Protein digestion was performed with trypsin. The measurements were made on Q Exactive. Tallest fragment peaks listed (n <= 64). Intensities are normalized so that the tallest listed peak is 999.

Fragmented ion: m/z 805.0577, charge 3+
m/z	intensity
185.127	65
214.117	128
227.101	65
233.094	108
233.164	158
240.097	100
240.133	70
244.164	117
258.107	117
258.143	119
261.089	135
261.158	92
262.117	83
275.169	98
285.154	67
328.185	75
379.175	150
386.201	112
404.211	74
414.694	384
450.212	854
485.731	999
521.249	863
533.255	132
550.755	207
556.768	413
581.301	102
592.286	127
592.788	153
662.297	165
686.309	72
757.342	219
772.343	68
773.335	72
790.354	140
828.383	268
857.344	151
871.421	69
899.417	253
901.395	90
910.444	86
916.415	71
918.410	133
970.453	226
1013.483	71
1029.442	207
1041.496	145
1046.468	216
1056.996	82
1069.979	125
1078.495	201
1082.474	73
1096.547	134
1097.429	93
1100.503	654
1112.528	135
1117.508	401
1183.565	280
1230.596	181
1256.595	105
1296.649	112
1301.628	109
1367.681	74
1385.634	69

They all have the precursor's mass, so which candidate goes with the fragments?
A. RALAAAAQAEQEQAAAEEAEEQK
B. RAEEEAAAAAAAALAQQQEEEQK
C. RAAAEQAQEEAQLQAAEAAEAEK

B (RAEEEAAAAAAAALAQQQEEEQK). How many b and y ions does each candidate match? 3 for A, 27 for B and 0 for C.

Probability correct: 99%
Interpreted peaks: 485.731 [b(10)²⁺]; 521.249 [b(11)²⁺]; 450.212 [b(9)²⁺]; 556.768 [b(12)²⁺]; 1117.508 [y(9)]; 414.694 [b(8)²⁺]; 1183.565 [b(13)]; 828.383 [b(8)]; 899.417 [b(9)]; 970.453 [b(10)]; 757.342 [b(7)]; 1046.468 [y(8)]; 1029.442 [y(8)-NH3]; 1230.596 [y(10)]; 662.297 [y(5)]; 592.788 [b(13)²⁺ 13C]; 379.175 [b(7)²⁺]; 1041.496 [b(11)]; 790.354 [y(6)]; 1112.528 [b(12)]; 918.410 [y(7)]; 533.255 [y(4)]; 214.117 [internal-AAA]; 592.286 [b(13)²⁺]; 258.143 [y(2)-NH3]; 258.107 [internal-QE]; 386.201 [y(3)-H2O]; 1296.649 [b(14)]; 1301.628 [y(11)]; 240.097 [internal-QE-H2O]; 275.169 [y(2)]; 1367.681 [b(15)]; 404.211 [y(3)]; 773.335 [y(6)-NH3]; 686.309 [b(6)]; 871.421 [a(9)]; 772.343 [y(6)-H2O]; 285.154 [internal-AAAA]; 185.127 [internal-AL]